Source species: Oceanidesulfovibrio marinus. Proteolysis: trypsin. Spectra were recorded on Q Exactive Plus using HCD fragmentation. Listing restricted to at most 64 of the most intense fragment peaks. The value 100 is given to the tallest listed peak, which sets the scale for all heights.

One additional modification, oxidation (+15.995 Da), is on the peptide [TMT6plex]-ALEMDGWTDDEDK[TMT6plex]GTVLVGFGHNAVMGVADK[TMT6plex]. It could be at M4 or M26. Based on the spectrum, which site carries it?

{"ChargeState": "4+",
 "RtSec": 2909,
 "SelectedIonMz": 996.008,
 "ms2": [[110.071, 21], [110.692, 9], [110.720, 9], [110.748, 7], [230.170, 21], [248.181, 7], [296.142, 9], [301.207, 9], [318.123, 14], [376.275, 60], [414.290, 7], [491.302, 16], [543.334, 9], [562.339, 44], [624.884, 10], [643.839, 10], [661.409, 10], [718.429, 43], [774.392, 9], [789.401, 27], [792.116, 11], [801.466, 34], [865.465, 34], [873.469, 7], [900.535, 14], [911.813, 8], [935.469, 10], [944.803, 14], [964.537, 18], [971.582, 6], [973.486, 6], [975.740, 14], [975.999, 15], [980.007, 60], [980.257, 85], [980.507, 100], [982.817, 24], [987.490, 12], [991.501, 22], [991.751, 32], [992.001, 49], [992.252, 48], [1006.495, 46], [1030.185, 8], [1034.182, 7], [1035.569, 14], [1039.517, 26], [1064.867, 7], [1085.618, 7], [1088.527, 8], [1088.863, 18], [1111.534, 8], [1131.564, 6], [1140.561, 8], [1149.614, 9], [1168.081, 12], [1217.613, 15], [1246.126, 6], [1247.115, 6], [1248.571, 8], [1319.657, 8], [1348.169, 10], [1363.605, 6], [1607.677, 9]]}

The site that agrees with b5 at 789.401, y6 at 865.465 and b24+++ at 1006.495 is M26 and not M4. The modification is on M26: [TMT6plex]-ALEMDGWTDDEDK[TMT6plex]GTVLVGFGHNAVM[Oxidation]GVADK[TMT6plex].

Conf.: near certain, 99%
Assigned peaks:
376.275	y1
491.302	y2
562.339	y3
661.409	y4
718.429	y5
865.465	y6
964.537	y7
1035.569	y8
1149.614	y9
643.839	y10++
774.392	y13++
792.116	y19+++
873.469	y21+++
911.813	y22+++
1064.867	y26+++
301.207	b1
414.290	b2
543.334	b3
789.401	b5
1248.571	b9
1363.605	b10
1607.677	b12
1111.534	b16++
1168.081	b17++
1217.613	b18++
1246.126	b19++
1319.657	b20++
1348.169	b21++
944.803	b22+++
982.817	b23+++
1006.495	b24+++
1039.517	b25+++
1088.527	b26+++
1140.561	b28+++
801.466	y6-CH4SO
900.535	y7-CH4SO
1085.618	y9-CH4SO
980.007	precursor-CH4SO++++
991.501	precursor-H2O++++
991.751	precursor-NH3++++
110.071	Imm-H
230.170	cleaved tag
980.257	precursor-CH4SO++++ M+1
980.507	precursor-CH4SO++++ M+2
992.001	precursor-NH3++++ M+1
992.252	precursor-NH3++++ M+2
1088.863	b26+++ M+1